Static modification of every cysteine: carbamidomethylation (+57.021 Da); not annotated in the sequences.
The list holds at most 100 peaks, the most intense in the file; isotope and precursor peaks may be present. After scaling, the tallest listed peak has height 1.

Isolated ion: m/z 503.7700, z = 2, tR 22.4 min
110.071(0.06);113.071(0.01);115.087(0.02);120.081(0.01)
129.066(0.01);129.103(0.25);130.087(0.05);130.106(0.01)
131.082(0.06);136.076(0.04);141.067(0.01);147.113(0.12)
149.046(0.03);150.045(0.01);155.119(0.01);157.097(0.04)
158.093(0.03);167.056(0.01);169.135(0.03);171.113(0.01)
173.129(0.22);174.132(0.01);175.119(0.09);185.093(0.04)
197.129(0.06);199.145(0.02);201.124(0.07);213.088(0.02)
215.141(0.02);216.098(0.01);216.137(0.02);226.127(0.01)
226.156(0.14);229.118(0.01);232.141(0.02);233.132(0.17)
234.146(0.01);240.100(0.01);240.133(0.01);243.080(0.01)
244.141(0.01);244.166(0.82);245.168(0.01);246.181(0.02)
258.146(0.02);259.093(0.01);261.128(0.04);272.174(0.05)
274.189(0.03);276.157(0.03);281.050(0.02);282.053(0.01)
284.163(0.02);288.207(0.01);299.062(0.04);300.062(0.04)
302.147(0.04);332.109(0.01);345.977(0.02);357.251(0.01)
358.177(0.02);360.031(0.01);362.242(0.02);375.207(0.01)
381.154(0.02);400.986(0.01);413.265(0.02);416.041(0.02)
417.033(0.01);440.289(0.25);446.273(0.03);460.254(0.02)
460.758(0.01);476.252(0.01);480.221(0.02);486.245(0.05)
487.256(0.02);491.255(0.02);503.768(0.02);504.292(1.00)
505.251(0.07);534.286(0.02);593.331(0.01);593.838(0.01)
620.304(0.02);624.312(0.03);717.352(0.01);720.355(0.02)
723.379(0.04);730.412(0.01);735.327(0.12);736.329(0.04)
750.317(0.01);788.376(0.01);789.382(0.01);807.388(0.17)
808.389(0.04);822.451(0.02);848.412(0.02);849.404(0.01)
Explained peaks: 244.166 y2+, 129.103 y1-H2O+, 226.156 y2-H2O+, 147.113 y1+, 110.071 immonium H, 130.087 y1-NH3+, 157.097 a2+, 723.379 y7+, 185.093 b2+, 624.312 y6+, 503.768 prec++, 284.163 b3+, 487.256 y5+, 381.154 HDGA internal, 822.451 y8+, 460.254 y9++, 245.168 y2+ 13C, 130.106 y1-H2O+ 13C, 460.758 y9++ 13C
Assignment: SPVVHDGAPK
Posterior probability: 0.99
Lower-ranked matches: none
Molecular formula: C44H71N13O14; Calculated mass: 1005.5243 Da; Error: +1.1 ppm; Bond coverage: 7 of 9; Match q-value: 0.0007; Protein match: Peroxisomal multifunctional enzyme type 2 (101745499, A0A8R2AN00); Residues: 657-666; Species: Bombyx mori; Order taken from the database: D6-A8

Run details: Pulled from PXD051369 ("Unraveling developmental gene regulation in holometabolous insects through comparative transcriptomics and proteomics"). Sample species: Bombyx mori. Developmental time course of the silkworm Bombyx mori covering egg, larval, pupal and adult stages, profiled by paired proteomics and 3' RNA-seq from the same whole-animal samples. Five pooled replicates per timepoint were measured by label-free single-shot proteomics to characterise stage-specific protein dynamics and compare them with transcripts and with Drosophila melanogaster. The sample: material: whole animal; time: pupa, day 3 post-pupation; stage: pupa. The digest was prepared with trypsin. How were the spectra acquired? On Orbitrap Exploris 480, using HCD.